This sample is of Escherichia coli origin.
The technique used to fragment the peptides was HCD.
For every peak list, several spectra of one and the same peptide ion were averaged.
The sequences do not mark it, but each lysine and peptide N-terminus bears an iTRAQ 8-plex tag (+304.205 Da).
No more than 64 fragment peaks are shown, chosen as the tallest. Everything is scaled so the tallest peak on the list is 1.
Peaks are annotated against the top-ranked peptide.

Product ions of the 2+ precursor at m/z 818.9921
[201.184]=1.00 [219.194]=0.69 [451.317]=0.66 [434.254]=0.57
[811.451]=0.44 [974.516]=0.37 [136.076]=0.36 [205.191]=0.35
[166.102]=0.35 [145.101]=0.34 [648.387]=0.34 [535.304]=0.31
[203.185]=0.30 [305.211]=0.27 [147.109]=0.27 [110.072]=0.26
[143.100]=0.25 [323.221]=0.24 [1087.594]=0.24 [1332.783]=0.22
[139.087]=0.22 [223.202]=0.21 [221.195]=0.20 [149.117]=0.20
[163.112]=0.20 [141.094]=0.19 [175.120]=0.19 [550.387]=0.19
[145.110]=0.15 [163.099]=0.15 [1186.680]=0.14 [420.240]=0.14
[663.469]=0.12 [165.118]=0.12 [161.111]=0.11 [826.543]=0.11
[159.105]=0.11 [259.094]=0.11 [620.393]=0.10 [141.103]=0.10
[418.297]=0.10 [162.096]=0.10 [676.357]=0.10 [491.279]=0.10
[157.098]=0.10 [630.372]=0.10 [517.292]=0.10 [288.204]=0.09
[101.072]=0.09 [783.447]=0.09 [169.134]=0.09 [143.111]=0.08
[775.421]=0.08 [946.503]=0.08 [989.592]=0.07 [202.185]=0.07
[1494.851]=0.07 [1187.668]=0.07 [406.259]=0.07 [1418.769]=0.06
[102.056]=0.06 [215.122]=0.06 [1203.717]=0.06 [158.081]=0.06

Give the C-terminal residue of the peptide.
K = lysine.

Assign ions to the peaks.
451.317 y1, 550.387 y2, 663.469 y3, 826.543 y4, 989.592 y5, 1203.717 y7, 434.254 b1, 535.304 b2, 648.387 b3, 811.451 b4, 974.516 b5, 1087.594 b6, 1186.680 b7, 517.292 b2-H2O, 630.372 b3-H2O, 406.259 a1, 620.393 a3, 783.447 a4, 102.056 imm. E, 136.076 imm. Y, 305.211 whole tag, 1187.668 b7+i

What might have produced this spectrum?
{"ETLYYIVK": "99%"}

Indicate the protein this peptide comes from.
DNA-binding transcriptional dual regulator CRP (crp, P0ACJ8), residues 38 to 45.